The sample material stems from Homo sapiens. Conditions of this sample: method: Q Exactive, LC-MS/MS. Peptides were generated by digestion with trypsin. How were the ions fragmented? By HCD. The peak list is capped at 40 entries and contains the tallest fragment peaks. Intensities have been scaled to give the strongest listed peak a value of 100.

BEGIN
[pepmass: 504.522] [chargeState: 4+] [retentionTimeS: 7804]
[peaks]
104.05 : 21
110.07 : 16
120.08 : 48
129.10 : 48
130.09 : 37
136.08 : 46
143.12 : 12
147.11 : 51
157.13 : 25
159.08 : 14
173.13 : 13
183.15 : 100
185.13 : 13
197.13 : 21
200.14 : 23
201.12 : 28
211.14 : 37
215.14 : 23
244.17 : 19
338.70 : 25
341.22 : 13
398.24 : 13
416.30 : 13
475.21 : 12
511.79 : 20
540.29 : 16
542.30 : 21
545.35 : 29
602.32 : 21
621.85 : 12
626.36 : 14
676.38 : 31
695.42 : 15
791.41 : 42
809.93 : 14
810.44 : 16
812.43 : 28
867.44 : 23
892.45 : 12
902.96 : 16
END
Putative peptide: PLADGIRALDTTDMERLK
Match confidence: 0.99
Mods: none; Theoretical neutral mass: 2014.0517 Da; Cleavages seen: 10 of 17; Protein's organism: Homo sapiens; Measured neutral mass: 2014.059 Da
Interpreted peaks: 104.05 is imm(M); 129.10 is y(1)-H2O+; 130.09 is y(1)-NH3+; 147.11 is y(1)+; 157.13 is internal LA-CO; 183.15 is a(2)+; 185.13 is internal LA; 200.14 is y(3)-NH3++; 211.14 is b(2)+; 338.70 is y(5)++; 416.30 is y(3)+; 511.79 is b(10)++; 540.29 is y(14)+++; 545.35 is y(4)+; 602.32 is y(16)+++; 676.38 is y(5)+; 791.41 is y(6)+; 809.93 is y(14)++; 810.44 is y(14)++ 13C; 867.44 is y(15)++; 892.45 is y(7)+; 902.96 is y(16)++